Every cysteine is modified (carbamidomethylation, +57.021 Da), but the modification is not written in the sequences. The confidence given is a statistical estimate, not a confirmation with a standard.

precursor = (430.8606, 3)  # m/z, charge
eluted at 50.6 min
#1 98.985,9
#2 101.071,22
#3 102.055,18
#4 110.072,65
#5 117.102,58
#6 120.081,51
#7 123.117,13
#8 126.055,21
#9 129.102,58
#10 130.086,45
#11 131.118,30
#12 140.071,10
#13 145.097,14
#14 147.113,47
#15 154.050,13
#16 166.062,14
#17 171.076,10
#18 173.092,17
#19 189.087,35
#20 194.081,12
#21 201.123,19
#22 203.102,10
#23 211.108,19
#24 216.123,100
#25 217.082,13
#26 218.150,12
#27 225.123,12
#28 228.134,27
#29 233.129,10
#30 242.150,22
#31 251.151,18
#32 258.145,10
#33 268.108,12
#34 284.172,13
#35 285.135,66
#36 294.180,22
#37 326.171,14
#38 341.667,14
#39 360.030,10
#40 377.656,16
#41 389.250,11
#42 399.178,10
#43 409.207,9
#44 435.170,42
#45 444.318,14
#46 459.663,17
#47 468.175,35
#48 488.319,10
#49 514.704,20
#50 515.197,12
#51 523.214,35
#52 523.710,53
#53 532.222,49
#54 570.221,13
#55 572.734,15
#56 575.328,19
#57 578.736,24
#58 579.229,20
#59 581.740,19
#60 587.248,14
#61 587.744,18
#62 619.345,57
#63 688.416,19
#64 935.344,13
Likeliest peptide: VQPYLDDFQK + a calcium ion in place of two protons (+37.947 Da) (site open) (prob. 30%) or something else (prob. 70%)
Peak annotations: Imm-Q (101.071), Imm-F (120.081), y1-H2O (129.102), y1-NH3 (130.086), y1 (147.113), b2-NH3 (211.108), b2 (228.134), y2-NH3 (258.145), y8-H2O(2+) (523.214), y8-NH3(2+) (523.710), y8(2+) (532.222), y9-H2O(2+) (587.248), y9-NH3(2+) (587.744)

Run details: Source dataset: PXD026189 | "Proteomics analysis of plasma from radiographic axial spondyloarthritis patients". The material is from Homo sapiens. Conditions of this sample: material: depleted plasma; treatment: adalimumab; clinical group: axial spondyloarthritis, non-responder. Digested with trypsin. Instrument used: Q Exactive HF.